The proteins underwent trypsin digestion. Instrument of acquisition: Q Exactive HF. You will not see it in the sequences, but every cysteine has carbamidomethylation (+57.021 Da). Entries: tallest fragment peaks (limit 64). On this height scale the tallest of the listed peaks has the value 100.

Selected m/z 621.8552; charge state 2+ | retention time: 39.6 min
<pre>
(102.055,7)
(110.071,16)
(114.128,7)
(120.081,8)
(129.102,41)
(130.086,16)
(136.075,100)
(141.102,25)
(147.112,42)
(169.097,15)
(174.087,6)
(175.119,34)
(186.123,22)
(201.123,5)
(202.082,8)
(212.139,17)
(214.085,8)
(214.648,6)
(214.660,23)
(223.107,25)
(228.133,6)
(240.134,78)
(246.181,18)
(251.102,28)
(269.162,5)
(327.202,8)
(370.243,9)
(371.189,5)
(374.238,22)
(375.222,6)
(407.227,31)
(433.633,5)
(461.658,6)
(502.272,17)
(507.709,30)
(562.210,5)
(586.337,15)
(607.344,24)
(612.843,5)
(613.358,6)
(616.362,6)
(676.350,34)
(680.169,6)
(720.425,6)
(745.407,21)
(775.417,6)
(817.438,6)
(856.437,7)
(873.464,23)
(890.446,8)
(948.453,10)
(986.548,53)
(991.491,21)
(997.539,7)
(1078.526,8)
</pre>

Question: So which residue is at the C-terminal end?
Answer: Lysine (K)

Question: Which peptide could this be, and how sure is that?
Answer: KQIEALQGEVK, secure

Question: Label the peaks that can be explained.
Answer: 147.112 y1 | 246.181 y2 | 375.222 y3 | 873.464 y8 | 986.548 y9 | 370.243 b3 | 129.102 y1-H2O | 130.086 y1-NH3 | 856.437 y8-NH3 | 240.134 b2-NH3 | 612.843 precursor-H2O(2+) | 371.189 int QIE | 102.055 imm. E

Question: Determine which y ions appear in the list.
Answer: y1, y2, y3, y8 and y9.

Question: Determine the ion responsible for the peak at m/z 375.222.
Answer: The peak at m/z 375.222 is assigned to y3, which represents the last 3 residues (EVK), charge 1+.